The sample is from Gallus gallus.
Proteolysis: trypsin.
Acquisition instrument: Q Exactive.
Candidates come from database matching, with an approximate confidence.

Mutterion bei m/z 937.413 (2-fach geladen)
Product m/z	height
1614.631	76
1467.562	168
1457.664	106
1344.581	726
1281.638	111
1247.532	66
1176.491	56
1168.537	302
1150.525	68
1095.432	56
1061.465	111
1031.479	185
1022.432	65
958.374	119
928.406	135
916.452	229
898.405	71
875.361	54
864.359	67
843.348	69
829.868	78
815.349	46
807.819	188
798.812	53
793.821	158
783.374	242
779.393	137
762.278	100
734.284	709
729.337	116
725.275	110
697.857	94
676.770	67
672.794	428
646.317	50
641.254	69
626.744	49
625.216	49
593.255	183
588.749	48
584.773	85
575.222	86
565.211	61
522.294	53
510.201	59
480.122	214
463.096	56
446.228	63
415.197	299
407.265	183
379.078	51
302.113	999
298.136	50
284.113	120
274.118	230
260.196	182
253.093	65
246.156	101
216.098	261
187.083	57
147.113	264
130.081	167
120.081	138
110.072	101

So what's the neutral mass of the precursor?
1872.811 Da, the result of (m/z minus 1.00728) times 2.

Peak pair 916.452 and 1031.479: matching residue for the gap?
The peaks are 115.027 apart, matching aspartate (D) with residue mass 115.027.

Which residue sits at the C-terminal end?
Lysine (K).

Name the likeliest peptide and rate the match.
TNC[Methylthio]DLLHDHGEADFLK, 99%

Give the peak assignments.
- 110.072: H immonium
- 120.081: F immonium
- 147.113: y1
- 216.098: b2
- 253.093: int(HD)
- 260.196: y2
- 407.265: y3
- 463.096: b4-NH3
- 480.122: b4
- 522.294: y4
- 584.773: y10++
- 641.254: b11++
- 676.770: b12++
- 697.857: y12++
- 725.275: b13-H2O++
- 734.284: b13++
- 779.393: y7
- 798.812: b14-H2O++
- 807.819: b14++
- 815.349: a7
- 829.868: y14++
- 843.348: b7
- 864.359: b15++
- 916.452: y8
- 928.406: p-H2O++
- 958.374: b8
- 1031.479: y9
- 1095.432: b9
- 1150.525: y10-H2O
- 1168.537: y10
- 1467.562: b13
- 1614.631: b14
Probably co-isolated: DWILPADYDHAEAEAR, 2+, precursor 936.43. Ions: y2 246.156, b2 302.113, b3 415.197, y6 646.317, y7 783.374, y8 898.405, y9 1061.465, y10 1176.491, y11 1247.532, y12 1344.581, y13 1457.664